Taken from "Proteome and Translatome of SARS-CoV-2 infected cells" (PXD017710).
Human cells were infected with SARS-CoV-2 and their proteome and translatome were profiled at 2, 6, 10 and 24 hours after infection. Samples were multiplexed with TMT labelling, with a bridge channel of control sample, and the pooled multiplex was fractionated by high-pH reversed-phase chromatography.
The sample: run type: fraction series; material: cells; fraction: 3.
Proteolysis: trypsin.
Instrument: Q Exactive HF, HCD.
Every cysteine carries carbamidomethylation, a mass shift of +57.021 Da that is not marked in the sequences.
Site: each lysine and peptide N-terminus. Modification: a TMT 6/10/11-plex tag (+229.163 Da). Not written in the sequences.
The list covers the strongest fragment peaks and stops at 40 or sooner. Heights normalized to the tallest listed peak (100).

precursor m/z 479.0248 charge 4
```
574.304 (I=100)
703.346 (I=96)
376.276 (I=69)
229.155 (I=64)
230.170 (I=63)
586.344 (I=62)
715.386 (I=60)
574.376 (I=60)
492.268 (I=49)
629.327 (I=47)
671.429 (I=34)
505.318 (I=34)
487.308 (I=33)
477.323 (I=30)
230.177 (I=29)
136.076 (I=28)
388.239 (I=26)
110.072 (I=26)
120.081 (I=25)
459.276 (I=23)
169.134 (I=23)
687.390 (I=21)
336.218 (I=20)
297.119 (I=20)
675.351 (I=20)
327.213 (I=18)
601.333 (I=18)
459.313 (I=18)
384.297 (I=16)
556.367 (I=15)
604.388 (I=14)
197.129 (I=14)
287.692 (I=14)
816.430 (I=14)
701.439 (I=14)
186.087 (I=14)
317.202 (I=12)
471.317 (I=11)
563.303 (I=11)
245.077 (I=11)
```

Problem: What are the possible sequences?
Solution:
1. SAADELQANLPPTK: confident

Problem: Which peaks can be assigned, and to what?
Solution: 376.276: y1 | 477.323: y2 | 574.376: y3 | 287.692: y3++ | 671.429: y4 | 336.218: y4++ | 317.202: b1 | 388.239: b2 | 459.276: b3 | 574.304: b4 | 703.346: b5 | 816.430: b6 | 459.313: y2-H2O | 556.367: y3-H2O | 327.213: y4-H2O++ | 675.351: a5 | 186.087: int AN | 245.077: int DE | 230.170: cleaved tag

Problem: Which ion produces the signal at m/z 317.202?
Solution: The ion b1 gives the peak at m/z 317.202; it corresponds to the first residue (S), charge 1+.

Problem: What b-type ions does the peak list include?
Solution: b1, b2, b3, b4, b5 and b6.

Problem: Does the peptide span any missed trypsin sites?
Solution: No, none.

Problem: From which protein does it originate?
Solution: Peroxisomal trans-2-enoyl-CoA reductase (PECR, Q9BY49), residues 57 to 70.